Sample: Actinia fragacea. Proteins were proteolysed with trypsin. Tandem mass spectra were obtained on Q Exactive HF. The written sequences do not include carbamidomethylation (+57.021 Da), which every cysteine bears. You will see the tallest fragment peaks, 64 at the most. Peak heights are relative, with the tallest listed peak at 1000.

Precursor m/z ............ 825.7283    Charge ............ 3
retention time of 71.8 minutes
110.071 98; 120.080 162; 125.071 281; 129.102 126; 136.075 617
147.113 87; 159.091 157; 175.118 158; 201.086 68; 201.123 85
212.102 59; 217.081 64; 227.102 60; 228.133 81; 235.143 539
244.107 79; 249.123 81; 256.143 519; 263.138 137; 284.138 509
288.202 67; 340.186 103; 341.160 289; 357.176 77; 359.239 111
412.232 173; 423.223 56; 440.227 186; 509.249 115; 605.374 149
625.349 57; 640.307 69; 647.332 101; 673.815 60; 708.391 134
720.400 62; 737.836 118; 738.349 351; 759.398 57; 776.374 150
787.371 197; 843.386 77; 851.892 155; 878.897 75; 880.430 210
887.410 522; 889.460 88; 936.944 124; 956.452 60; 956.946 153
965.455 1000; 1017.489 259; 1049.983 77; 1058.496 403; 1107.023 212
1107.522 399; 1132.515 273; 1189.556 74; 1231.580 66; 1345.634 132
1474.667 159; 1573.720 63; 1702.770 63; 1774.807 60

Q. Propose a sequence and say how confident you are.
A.
- VYPWGVAEVENVDHCDFVALR	99%

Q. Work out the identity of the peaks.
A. y17²⁺ (965.455) | imm. Y (136.075) | a2 (235.143) | y15²⁺ (887.410) | internal PW-CO (256.143) | internal PW (284.138) | y18²⁺ (1058.496) | y19²⁺ M+1 (1107.522) | y19³⁺ (738.349) | internal PWG (341.160) | y9 (1132.515) | y8 (1017.489) | y19²⁺ (1107.023) | y7 (880.430) | y13²⁺ (787.371) | internal PWGV (440.227) | imm. F (120.080) | y12 (1474.667) | y1 (175.118) | imm. W (159.091) | y14²⁺ (851.892) | y17-NH3²⁺ (956.946) | y5 (605.374) | b2 (263.138) | y11 (1345.634) | y16²⁺ (936.944) | y12²⁺ (737.836) | y8²⁺ (509.249) | y3 (359.239) | imm. H (110.071) | internal GVA (228.133) | internal WG (244.107) | internal GVAE (357.176) | y14-NH3²⁺ (843.386) | y15-NH3²⁺ (878.897) | internal PWGVAE (640.307) | internal AE (201.086) | y2 (288.202) | y10 (1231.580) | y14 (1702.770) | y6 (720.400) | y17-H2O²⁺ (956.452)